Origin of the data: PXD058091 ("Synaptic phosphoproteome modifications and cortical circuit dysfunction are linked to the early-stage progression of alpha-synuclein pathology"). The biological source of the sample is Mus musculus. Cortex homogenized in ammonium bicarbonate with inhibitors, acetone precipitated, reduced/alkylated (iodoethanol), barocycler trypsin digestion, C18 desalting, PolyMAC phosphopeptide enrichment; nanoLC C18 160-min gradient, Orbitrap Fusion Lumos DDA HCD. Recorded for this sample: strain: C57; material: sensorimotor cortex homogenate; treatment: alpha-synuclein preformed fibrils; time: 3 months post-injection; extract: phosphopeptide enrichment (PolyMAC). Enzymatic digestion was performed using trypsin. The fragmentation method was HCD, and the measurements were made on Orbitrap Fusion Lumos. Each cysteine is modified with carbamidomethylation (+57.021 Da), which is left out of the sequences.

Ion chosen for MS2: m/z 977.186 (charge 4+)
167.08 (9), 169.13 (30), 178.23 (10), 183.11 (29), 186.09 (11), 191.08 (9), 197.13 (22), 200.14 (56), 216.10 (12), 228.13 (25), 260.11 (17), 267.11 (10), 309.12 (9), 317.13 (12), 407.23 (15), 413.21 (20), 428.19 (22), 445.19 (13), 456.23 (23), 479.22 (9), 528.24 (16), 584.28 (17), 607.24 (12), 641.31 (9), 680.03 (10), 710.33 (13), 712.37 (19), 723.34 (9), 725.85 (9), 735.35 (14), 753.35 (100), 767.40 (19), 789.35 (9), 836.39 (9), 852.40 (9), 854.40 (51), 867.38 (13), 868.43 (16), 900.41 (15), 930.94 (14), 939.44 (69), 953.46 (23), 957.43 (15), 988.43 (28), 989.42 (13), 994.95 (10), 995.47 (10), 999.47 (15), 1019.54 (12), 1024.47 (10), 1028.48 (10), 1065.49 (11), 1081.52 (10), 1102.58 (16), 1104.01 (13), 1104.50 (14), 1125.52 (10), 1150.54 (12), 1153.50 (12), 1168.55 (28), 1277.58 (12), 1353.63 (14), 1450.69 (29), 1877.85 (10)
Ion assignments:
169.13 VP-CO internal
186.09 QG internal
197.13 VP internal
200.14 a(2)
216.10 SQ internal
228.13 b(2)
260.11 MQ internal
267.11 HE internal
317.13 MQG internal
407.23 b(4)-NH3
413.21 y(3)
456.23 PVMQ internal
528.24 y(4)
584.28 PVMQGA internal
607.24 PQDHE internal
723.34 b(7)-NH3
725.85 y(13)++
753.35 y(6)
836.39 y(7)-H2O
854.40 y(7)
868.43 b(9)
939.44 y(18)-H3PO4++
953.46 y(8)
988.43 y(18)++
999.47 b(10)
1081.52 y(9)
1104.01 y(22)-H3PO4++
1150.54 y(10)-H2O
1168.55 y(10)
1353.63 y(12)
1450.69 y(13)
1877.85 y(18)-H3PO4
Match: QVPVMQGAGMQGASMQGGSQPGGFS(+79.97)PGQSQVTPQDHEK
How sure: very likely
PTMs: phosphorylation on S25
Calculated mass: 3904.6968 Da
Order not shown by the fragments: Q1-V2, P3-G9, Q11-Q20, P21-S25, G27-Q28, P33-Q34, H36-K38